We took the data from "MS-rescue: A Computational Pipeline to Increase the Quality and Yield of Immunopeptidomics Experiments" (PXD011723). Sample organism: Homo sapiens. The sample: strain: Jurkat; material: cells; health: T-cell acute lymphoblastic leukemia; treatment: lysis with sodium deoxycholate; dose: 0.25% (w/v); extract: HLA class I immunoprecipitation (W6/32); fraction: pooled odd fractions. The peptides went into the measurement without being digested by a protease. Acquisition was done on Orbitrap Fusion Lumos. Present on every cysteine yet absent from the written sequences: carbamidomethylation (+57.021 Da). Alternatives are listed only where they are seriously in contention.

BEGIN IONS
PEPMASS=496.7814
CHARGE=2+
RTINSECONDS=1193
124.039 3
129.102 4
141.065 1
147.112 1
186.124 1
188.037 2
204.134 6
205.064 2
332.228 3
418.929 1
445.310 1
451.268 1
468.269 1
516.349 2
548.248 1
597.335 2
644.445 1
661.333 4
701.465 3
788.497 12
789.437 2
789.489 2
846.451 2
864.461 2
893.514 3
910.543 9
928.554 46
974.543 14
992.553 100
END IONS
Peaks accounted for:
y1+ +K: 147.11
y2+ +G: 204.13
y3+ +K: 332.23
y4+ +I: 445.31
y5+ +A: 516.35
y6+ +K: 644.45
y7+ +G: 701.47
y8+ +S: 788.50
y9++ +M[+15.9949]: 468.27
b2+ +GM[+15.9949]: 205.06
b6+: 548.25
b7+ +I: 661.33
b9+ +KG: 846.45
y1-H2O+: 129.10
y2-H2O+: 186.12
b2-CH4SO+: 141.07
b7-CH4SO+: 597.34
p+: 992.55
Assignment: GM[+15.9949]SGKAIKGK, 99%
Molecular formula: C41H77N13O13S; Cleavages seen: 9 of 9; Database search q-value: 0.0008; From protein: DNA topoisomerase 2-beta (TOP2B, Q02880); Measured neutral mass: 991.548 Da